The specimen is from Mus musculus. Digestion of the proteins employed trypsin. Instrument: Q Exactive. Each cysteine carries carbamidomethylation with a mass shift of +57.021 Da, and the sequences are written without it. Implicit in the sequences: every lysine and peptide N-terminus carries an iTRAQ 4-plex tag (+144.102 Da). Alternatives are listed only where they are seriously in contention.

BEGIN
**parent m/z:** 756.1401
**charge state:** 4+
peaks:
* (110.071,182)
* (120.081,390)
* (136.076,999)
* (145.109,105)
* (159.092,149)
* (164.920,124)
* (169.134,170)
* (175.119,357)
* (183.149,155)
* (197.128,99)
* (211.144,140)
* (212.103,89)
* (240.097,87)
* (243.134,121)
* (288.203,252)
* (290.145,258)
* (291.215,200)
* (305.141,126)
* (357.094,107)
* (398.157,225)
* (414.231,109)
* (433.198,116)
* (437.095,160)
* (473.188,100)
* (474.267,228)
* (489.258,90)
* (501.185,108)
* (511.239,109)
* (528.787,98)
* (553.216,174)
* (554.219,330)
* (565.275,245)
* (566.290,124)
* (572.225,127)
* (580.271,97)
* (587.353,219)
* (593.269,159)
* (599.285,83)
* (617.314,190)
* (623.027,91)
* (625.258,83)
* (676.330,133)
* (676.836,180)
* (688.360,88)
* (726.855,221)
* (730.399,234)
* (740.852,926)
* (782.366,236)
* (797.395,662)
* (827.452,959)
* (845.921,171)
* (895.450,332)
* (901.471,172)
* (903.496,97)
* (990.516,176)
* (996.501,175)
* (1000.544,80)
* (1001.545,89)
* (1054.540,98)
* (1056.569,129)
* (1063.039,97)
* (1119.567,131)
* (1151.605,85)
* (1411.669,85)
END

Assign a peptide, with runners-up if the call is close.
CQFGPTDKEEIPVLEYPLQQWR
How sure: 0.99

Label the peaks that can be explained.
120.081  imm. F
136.076  imm. Y
145.109  intact tag
159.092  imm. W
169.134  internal PV-28
175.119  y1
183.149  internal IP-28
197.128  internal PV
211.144  internal IP
243.134  internal EI
305.141  b1
414.231  y6^2
433.198  b2
489.258  y3
580.271  b3
617.314  y4
676.330  b9^2
676.836  b9^2 13C
730.399  y5
740.852  b10^2
797.395  b11^2
827.452  y6
845.921  b12^2
895.450  b13^2
990.516  y7
1119.567  y8